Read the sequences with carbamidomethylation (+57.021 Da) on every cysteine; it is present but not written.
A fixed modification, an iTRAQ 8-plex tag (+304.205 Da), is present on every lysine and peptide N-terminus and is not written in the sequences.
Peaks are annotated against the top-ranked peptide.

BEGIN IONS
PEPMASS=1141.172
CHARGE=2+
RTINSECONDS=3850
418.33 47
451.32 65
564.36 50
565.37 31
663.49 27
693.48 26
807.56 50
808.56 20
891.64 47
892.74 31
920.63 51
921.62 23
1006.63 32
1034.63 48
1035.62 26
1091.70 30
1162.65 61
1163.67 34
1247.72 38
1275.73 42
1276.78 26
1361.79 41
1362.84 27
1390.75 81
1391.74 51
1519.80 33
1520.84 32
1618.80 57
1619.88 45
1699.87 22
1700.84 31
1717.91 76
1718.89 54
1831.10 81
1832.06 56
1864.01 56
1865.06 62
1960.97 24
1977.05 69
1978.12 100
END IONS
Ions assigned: y1 at 451.32, y2 at 564.36, y3 at 663.49, y5 at 891.64, y6 at 1006.63, y9 at 1247.72, y10 at 1361.79, y14 at 1864.01, b1 at 418.33, b3 at 693.48, b4 at 807.56, b5 at 920.63, b6 at 1034.63, b7 at 1091.70, b8 at 1162.65, b9 at 1275.73, b10 at 1390.75, b11 at 1519.80, b12 at 1618.80, b13 at 1717.91, b14 at 1831.10, b13-H2O or y13-NH3 at 1699.87, b4 13C at 808.56, y5 13C at 892.74, b5 13C at 921.62, b6 13C at 1035.62, b8 13C at 1163.67, b9 13C at 1276.78, y10 13C at 1362.84, b10 13C at 1391.74, b11 13C at 1520.84, b12 13C at 1619.88, b13 13C at 1718.89, b14 13C at 1832.06, y14 13C at 1865.06
Proposed sequence: IFQNLNGALDEVVLK [0.99]
PTMs: only the fixed ones | Elemental formula: C90[13C]14H173N25[15N]2O29 | Calculated monoisotopic mass: 2280.3303 Da | Backbone bonds with an ion: 13 of 14 | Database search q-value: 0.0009 | Protein: Multifunctional procollagen lysine hydroxylase and glycosyltransferase LH3 (Plod3, Q5U367) | Protein positions: 221-235 | Order taken from the database: F2-Q3

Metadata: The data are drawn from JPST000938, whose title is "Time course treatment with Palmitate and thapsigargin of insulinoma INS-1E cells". The sample analysed here came from Rattus rattus. Recorded for this sample: material: INS-1E insulinoma cells; strain: INS-1E. For digestion, trypsin was used. Fragmentation by CID; spectra measured on LTQ Orbitrap Velos. Fragments were measured at unit resolution, so match them within 0.5 m/z.